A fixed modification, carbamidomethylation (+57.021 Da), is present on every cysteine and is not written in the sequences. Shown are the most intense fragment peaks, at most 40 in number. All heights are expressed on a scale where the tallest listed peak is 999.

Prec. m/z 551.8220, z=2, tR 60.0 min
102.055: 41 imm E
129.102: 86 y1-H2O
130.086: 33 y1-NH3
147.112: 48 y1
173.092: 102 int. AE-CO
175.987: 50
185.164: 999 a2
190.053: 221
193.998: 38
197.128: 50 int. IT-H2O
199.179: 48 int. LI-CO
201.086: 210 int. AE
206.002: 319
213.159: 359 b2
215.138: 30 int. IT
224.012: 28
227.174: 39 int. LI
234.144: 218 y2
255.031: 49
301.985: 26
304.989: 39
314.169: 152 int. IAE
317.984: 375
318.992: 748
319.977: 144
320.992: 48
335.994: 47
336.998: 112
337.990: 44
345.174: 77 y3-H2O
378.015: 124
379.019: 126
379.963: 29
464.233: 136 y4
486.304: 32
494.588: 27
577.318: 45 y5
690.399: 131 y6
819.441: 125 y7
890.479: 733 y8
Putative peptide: VIAELITESK (very high)
Mods: none; Matched intensity: 58%; Bond coverage: 7 of 9; Species: Brugia malayi; Neutral mass: 1101.629 Da; Residues the ladder does not order: V1-I2, T7-E8

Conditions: The biological material was derived from Brugia malayi. The sample: material: whole worms; time: adult female; treatment: PNGase F deglycosylation in 18O water; extract: total tryptic peptides (no enrichment). Protease: trypsin. Setup: Q Exactive, HCD.